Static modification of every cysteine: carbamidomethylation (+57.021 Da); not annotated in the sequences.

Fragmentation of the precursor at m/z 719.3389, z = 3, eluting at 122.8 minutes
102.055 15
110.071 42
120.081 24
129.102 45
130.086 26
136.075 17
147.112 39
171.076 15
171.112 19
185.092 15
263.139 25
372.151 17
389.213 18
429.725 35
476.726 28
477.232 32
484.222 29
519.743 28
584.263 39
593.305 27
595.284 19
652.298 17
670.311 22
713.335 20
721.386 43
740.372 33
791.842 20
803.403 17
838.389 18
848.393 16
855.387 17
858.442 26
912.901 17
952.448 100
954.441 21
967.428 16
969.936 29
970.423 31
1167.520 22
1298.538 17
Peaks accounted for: 147.112 is y1, 721.386 is y6, 858.442 is y7, 429.725 is y7 2+, 595.284 is y10 2+, 670.311 is b6, 838.389 is b8, 967.428 is b9, 484.222 is b9 2+, 519.743 is b10 2+, 1167.520 is b11, 584.263 is b11 2+, 1298.538 is b12, 791.842 is b14 2+, 848.393 is b15 2+, 912.901 is b16 2+, 969.936 is b17 2+, 129.102 is y1-H2O, 130.086 is y1-NH3, 652.298 is b6-H2O, 713.335 is precursor-H2O 3+, 102.055 is immonium E, 110.071 is immonium H, 120.081 is immonium F
Proposed peptides: {"SHRGMTPAEAEMHFLENAK": "near certain"}
Mods: none
Formula: C91H142N28O29S2
Matched intensity: 59%
Bonds covered: 12 of 18
Protein match: Band 4.1-like protein 3 (EPB41L3, Q9Y2J2)
Organism: Homo sapiens
Neutral mass: 2154.995 Da

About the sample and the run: The sample is from Homo sapiens. Sample details: material: brain; extract: sarkosyl-insoluble fraction; method: label-free LC-MS/MS, Q Exactive Plus. Proteins were subjected to digestion with trypsin. The fragmentation method was HCD.